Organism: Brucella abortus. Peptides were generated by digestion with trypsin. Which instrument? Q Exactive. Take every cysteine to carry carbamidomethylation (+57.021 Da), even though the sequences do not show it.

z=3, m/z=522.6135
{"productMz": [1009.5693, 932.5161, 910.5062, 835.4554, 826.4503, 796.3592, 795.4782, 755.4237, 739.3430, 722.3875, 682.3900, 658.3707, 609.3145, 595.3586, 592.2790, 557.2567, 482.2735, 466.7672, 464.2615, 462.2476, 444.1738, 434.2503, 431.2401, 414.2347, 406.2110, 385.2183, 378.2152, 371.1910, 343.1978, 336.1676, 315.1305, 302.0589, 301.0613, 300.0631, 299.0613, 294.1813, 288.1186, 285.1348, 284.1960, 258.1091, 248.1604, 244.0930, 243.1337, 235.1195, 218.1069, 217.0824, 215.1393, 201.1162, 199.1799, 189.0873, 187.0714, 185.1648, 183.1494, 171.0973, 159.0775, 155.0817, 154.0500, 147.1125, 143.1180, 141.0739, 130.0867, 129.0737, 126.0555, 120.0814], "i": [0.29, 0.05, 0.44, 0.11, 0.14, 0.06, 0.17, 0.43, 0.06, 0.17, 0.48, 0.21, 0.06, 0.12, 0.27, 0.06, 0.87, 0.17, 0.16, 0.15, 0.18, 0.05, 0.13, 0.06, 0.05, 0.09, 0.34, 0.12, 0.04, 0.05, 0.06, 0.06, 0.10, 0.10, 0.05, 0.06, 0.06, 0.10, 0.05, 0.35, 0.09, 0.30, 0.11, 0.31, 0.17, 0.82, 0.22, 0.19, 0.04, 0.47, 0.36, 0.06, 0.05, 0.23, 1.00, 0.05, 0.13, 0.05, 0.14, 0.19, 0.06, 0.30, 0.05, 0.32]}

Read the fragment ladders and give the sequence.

Precursor m/z = 522.6135, charge = 3+, neutral mass = 1564.819 Da.

y ladder as read from the C-terminus, with water plus a proton (19.018) as the base:
y1 147.1125: +128.0947 = K
y2 248.1604: +101.0479 = T
y3 385.2183: +137.0579 = H
y4 482.2735: +97.0552 = P
y5 595.3586: +113.0851 = L/I
y6 682.3900: +87.0314 = S
y7 795.4782: +113.0882 = L/I
y8 910.5062: +115.0280 = D
y9 1009.5693: +99.0631 = V
Spacing between the final y ion and MH+: 556.26 = residues left unassigned

b ions read from the N-terminal end; the starting point is a proton (1.007):
b? 187.0714: +186.0641 = a gap consistent with W, or A + D, or E + G
b? 244.0930: +57.0216 = G
b? 315.1305: +71.0375 = A
b? 444.1738: +129.0433 = E
b? 557.2567: +113.0829 = L/I

These steps get as far as <gap 186.0641>GAELVDLSLPHTK, leaving the gaps open. Any L could be I.

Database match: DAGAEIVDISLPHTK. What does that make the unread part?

186.0641: DA, 186.064 by calculation
The peptide's calculated mass is 1564.810 Da.

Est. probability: 99%
Fragment ions: 130.09 [y1-NH3], 147.11 [y1], 159.08 [a2], 187.07 [b2], 244.09 [b3], 248.16 [y2], 258.11 [int. GAE], 315.13 [b4], 336.17 [int. PHT], 371.19 [int. GAEI], 385.22 [y3], 444.17 [b5], 464.26 [y4-H2O], 482.27 [y4], 557.26 [b6], 595.36 [y5], 682.39 [y6], 795.48 [y7], 910.51 [y8], 1009.57 [y9]